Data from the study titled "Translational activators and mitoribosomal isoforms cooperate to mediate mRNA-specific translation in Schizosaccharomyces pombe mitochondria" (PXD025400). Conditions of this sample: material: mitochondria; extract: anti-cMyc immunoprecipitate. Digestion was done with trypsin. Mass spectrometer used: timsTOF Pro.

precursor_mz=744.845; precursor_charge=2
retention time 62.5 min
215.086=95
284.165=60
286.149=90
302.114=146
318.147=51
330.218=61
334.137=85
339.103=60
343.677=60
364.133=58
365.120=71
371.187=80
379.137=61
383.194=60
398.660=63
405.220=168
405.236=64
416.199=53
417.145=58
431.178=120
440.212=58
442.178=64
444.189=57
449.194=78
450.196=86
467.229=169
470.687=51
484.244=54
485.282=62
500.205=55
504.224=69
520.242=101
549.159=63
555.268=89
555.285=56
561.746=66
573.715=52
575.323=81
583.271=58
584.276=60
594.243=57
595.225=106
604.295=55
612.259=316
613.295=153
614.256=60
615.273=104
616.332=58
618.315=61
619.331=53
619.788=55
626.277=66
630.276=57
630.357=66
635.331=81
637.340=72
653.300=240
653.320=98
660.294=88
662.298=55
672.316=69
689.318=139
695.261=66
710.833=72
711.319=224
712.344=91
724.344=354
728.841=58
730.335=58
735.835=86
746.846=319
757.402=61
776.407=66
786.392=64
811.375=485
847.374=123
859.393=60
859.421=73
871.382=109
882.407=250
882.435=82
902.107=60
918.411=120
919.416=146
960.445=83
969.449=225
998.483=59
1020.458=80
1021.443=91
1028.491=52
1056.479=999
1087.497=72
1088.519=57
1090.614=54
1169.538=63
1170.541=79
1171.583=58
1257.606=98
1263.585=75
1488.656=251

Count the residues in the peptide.
A total of 13 residues.

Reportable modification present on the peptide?
No, none to report.

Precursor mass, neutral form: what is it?
1487.675 Da, calculated as (m/z − 1.00728) × 2.

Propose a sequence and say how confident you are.
MTSISSASAWEYR [high]

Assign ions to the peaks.
215.086 -> b2-H2O; 302.114 -> b3-H2O; 450.196 -> y3-NH3; 467.229 -> y3; 520.242 -> b5; 619.788 -> y11-H2O^2; 653.300 -> y4; 660.294 -> b7-H2O; 724.344 -> y5; 735.835 -> parent-H2O^2; 811.375 -> y6; 882.407 -> y7; 969.449 -> y8; 1056.479 -> y9; 1169.538 -> y10; 1170.541 -> y10 isotope

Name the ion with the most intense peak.
m/z: 1056.479 | Ion: y9 | Description: the last 9 residues (SSASAWEYR), charge 1+

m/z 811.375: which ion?
m/z 811.375 is identified as y6, representing the last 6 residues (SAWEYR), charge 1+.

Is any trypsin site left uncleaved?
None present.

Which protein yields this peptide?
Glucan 1,3-beta-glucosidase 3 (exg3, O74799), residues 430 to 442.